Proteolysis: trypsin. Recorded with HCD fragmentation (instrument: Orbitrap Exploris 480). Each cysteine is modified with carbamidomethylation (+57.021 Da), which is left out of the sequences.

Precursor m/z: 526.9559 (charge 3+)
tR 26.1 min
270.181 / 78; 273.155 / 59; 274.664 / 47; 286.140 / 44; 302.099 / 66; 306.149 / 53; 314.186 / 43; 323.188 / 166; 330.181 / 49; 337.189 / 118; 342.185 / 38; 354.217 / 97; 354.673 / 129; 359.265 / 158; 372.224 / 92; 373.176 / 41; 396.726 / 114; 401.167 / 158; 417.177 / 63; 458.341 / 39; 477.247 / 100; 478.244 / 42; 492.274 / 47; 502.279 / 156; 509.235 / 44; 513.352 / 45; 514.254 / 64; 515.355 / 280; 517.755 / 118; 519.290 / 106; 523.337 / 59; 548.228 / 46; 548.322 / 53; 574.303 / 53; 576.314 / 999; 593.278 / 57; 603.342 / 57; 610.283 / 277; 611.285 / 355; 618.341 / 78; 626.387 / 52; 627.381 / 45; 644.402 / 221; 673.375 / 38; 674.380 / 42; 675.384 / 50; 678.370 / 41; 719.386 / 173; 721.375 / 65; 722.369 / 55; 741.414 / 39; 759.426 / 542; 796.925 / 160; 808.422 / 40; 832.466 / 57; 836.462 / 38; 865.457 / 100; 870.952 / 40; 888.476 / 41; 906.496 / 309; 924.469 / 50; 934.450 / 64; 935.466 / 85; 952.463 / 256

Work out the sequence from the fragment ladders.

The neutral mass calculated from the precursor m/z 526.9559 and charge 3+ is 1577.846 Da.

The y-ion series, read from the C-terminus, with a start of 19.018 (water plus a proton):
y? 359.265: +340.247 = a gap, left open
y? 458.341: +99.076 = V
y? 515.355: +57.014 = G
y? 644.402: +129.047 = E
y? 759.426: +115.024 = D
y? 906.496: +147.070 = F
The last y ion falls 672.36 short of MH+, which corresponds to a gap, left open

Starting from a proton (1.007), the b series reads from the N-terminus:
b? 273.155: +272.148 = a gap, left open
b? 372.224: +99.069 = V
b? 519.290: +147.066 = F
b? 576.314: +57.024 = G
b? 673.375: +97.061 = P
b? 935.466: +262.091 = perhaps D + F, or M + M (order unknown)

Sequence with mass gaps: <gap 272.148>VFGPFDEGV<gap 340.247>.

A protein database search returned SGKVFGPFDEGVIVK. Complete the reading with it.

272.148 = SGK (calculated 272.148)
340.247 = IVK (calculated 340.247)
Total: 1577.845 Da calculated, 1577.846 Da from the precursor.

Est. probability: 99%
Ion assignments: y3 (359.265); y4 (458.341); y5 (515.355); y6 (644.402); y7 (759.426); y8 (906.496); y9(2+) (502.279); b3 (273.155); b4 (372.224); b5 (519.290); b6 (576.314); b7 (673.375); b7(2+) (337.189); b9 (935.466); y6-H2O (626.387); y6-NH3 (627.381); y6-NH3(2+) (314.186); y7-H2O (741.414); y8-H2O (888.476); b4-H2O (354.217); a6 (548.322); internal GVI (270.181); internal EGV (286.140); internal DEG (302.099); internal DEGV (401.167); internal GPFD (417.177)